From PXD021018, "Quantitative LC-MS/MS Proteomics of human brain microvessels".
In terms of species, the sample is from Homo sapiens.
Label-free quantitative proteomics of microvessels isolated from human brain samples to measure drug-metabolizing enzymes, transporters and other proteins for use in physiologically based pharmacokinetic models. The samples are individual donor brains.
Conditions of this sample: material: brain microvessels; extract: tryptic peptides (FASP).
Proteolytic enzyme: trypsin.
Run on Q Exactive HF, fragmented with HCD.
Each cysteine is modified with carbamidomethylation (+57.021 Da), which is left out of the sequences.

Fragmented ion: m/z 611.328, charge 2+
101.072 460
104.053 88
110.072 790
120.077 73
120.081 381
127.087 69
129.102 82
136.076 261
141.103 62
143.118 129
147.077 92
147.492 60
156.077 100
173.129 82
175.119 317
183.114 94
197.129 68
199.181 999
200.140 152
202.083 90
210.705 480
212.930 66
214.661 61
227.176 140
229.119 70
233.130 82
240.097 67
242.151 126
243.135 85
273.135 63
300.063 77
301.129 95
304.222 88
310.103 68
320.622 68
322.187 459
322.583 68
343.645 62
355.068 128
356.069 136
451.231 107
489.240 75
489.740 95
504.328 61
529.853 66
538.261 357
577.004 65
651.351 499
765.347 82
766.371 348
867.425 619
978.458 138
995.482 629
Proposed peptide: LLQTDLSEFR
Probability: 99%
Alternatives: none
Chemical formula: C54H88N14O18
Intensity explained: 58%
Bond coverage: 8 of 9
Observed mass: 1220.641 Da
Specificity: one end was not made by the enzyme
Order taken from the database: none
Marked peaks: 101.072 (immonium Q), 120.081 (immonium F), 175.119 (y1), 199.181 (a2), 227.176 (b2), 229.119 (internal DL), 242.151 (internal LQ), 322.187 (y2), 451.231 (y3), 489.240 (y8-H2O^2+), 489.740 (y8-NH3^2+), 538.261 (y4), 651.351 (y5), 766.371 (y6), 867.425 (y7), 978.458 (y8-NH3), 995.482 (y8)